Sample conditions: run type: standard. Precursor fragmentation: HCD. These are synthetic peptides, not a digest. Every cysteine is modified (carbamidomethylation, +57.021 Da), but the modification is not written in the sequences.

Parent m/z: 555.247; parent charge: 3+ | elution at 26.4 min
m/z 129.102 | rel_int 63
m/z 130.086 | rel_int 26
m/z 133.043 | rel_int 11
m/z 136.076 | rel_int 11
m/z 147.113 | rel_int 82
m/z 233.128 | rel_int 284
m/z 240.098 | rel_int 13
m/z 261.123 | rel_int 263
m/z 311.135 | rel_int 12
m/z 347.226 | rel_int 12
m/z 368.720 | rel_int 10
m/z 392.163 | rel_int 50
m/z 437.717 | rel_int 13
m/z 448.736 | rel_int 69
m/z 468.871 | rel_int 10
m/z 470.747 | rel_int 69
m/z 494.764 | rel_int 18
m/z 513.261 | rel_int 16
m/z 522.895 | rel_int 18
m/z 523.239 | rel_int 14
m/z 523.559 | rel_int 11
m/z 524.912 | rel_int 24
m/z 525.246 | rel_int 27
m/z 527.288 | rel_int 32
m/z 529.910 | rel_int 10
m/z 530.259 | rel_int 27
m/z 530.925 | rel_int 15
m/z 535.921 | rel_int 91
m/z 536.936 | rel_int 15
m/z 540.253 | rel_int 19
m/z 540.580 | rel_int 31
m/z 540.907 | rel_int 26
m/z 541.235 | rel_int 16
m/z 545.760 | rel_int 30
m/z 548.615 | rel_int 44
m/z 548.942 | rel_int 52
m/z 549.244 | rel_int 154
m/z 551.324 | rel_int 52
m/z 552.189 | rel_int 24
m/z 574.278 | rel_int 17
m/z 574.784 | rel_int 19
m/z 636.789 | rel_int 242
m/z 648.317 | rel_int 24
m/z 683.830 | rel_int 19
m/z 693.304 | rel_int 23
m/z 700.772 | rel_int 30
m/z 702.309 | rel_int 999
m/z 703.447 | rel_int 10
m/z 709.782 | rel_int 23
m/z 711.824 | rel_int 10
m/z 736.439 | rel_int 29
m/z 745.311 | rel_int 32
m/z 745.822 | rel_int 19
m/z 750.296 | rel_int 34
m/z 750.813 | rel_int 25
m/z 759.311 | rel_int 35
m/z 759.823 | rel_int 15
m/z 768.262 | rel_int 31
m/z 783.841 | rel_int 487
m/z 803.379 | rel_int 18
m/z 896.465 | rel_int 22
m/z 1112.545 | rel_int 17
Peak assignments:
129.102	y1-H2O
130.086	y1-NH3
133.043	imm. C(cam)
136.076	imm. Y
147.113	y1
233.128	a2
261.123	b2
347.226	y3
368.720	y7²⁺
392.163	b3
448.736	y8²⁺
513.261	y9²⁺
522.895	y13³⁺
549.244	precursor-H2O³⁺
551.324	y5
552.189	b4
636.789	y11²⁺
693.304	y12-H2O²⁺
700.772	b12-H2O²⁺
702.309	y12²⁺
709.782	b12²⁺
736.439	y7
750.296	b13-H2O²⁺
750.813	b13-NH3²⁺
759.311	b13²⁺
768.262	b6
783.841	y13²⁺
896.465	y8
1112.545	y10
First choice: PYMCSECGKGFTVK (0.99)
Molecular formula: C71H110N18O22S3; Intensity explained: 80%; Bonds covered: 11 of 13